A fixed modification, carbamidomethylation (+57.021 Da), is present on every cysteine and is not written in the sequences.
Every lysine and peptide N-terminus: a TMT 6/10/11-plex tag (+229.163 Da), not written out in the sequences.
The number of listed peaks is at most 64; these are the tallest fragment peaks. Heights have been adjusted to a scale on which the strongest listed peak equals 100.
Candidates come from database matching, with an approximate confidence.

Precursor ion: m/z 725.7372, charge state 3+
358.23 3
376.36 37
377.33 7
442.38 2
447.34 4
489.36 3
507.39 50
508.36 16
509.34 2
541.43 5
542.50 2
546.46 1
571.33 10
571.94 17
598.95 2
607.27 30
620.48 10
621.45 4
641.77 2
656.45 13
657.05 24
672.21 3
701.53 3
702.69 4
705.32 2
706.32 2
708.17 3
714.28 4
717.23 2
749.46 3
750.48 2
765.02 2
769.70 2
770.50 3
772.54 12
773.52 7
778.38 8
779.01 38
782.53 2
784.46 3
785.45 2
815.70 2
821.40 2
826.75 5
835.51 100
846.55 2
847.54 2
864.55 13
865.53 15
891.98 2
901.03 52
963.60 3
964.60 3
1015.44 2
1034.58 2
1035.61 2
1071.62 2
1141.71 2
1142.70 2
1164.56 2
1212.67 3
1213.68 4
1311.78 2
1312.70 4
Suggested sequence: VLVCAPSNAAVDELMK
Estimated probability: 0.99
Runners-up: none found
Modified residues: only the fixed ones
Molecular formula: C89[13C]8H165N21[15N]2O28S2
Precursor mass error: +2.4 ppm
Intensity explained: 43%
Cleavages seen: 11 of 15
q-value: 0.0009
Measured neutral mass: 2174.190 Da
Matched peaks:
y1+: 376.36
y1+ isotope: 377.33
b2+: 442.38
y2-H2O+: 489.36
y2+: 507.39
y2+ isotope: 508.36
b3+: 541.43
b3+ isotope: 542.50
b9++: 571.33
b10++: 607.27
y3+: 620.48
y3+ isotope: 621.45
b11++: 656.45
b4+: 701.53
y11++: 702.69
y4+: 749.46
b5+: 772.54
b5+ isotope: 773.52
b13++: 778.38
y5+: 864.55
y6+: 963.60
b9+: 1141.71
b10+: 1212.67
b11+: 1311.78

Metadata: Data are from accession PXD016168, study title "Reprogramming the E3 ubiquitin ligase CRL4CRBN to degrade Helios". The sample was sourced from Homo sapiens. Recorded for this sample: run type: fraction series; strain: Jurkat; material: cells; health: T-cell acute lymphoblastic leukemia cell line; time: 4 hours; tmt channels: vehicle (DMSO) x3, ALV1 1 µM, ALV2 1 µM; fraction: 7. Digestion was done with trypsin. Instrument: Orbitrap Fusion Lumos; fragmentation: CID. Fragment m/z values are accurate only to about 0.5.